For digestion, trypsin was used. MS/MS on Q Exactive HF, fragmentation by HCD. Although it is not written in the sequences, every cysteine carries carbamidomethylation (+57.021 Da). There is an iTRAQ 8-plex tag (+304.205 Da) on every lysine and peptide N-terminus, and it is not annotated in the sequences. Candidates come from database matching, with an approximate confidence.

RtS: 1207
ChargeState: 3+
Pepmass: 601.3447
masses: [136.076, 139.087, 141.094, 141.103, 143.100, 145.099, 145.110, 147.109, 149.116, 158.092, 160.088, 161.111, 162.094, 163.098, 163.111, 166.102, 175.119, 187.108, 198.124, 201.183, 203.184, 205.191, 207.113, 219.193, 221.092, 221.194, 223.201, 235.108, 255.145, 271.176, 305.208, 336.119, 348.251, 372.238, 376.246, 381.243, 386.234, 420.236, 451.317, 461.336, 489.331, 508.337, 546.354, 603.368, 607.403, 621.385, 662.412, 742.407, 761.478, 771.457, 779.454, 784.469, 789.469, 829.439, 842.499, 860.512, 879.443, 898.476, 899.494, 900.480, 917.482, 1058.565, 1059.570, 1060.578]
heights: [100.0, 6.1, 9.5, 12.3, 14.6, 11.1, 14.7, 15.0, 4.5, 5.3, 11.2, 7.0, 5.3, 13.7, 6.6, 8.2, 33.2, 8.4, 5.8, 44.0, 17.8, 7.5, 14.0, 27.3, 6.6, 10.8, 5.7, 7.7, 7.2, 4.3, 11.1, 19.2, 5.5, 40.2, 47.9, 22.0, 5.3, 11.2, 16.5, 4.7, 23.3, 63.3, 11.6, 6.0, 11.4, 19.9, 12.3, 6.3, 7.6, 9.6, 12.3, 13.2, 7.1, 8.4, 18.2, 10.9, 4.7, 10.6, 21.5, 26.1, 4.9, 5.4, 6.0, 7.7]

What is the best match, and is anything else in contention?
ALGGSVAYGDVGK
Match confidence: secure, 99%

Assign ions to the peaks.
Y immonium 136.076
tag ion 305.208
internal-YGD 336.119
a1 348.251
b1 376.246
y1 451.317
a2 461.336
b2 489.331
y2 508.337
b3 546.354
b4 603.368
y3 607.403
a6 761.478
b6-H2O 771.457
y5 779.454
b6 789.469
b7-H2O 842.499
b7 860.512

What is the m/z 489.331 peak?
The ion observed at m/z 489.331 is b2. It represents the first 2 residues (AL), charge 1+.